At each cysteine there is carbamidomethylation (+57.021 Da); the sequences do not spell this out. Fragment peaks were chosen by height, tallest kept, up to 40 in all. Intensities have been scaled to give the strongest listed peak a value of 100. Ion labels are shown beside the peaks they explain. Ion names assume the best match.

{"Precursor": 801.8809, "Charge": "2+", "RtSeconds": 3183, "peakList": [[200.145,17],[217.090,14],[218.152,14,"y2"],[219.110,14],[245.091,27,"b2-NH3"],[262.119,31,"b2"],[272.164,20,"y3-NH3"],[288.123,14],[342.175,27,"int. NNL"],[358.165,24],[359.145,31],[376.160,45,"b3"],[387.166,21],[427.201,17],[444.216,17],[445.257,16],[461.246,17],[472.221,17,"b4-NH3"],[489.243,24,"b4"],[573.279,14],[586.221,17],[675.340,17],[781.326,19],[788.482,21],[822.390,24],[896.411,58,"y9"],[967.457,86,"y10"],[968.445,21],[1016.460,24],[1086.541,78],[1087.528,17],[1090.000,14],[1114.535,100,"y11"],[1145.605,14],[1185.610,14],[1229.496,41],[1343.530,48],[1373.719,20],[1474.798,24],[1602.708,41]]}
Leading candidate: FNNLFAGGNYSEAAK - 0.90
Precursor error: -0.1 ppm
Bonds covered: 6 of 14
Residues whose order the peaks leave open: F1-N2, G7-A13, A14-K15

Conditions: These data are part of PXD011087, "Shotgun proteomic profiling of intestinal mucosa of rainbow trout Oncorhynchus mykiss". The sample originates from Oncorhynchus mykiss. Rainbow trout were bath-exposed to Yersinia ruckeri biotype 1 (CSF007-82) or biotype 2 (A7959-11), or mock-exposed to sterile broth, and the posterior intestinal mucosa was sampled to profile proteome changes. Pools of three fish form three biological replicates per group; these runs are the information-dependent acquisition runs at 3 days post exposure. The sample: material: posterior intestinal mucosa; treatment: Yersinia ruckeri biotype 2 (A7959-11) bath exposure; time: 3 days post exposure; extract: FASP tryptic digest. Protease for the digest: trypsin. For these measurements the instrument was TripleTOF 5600.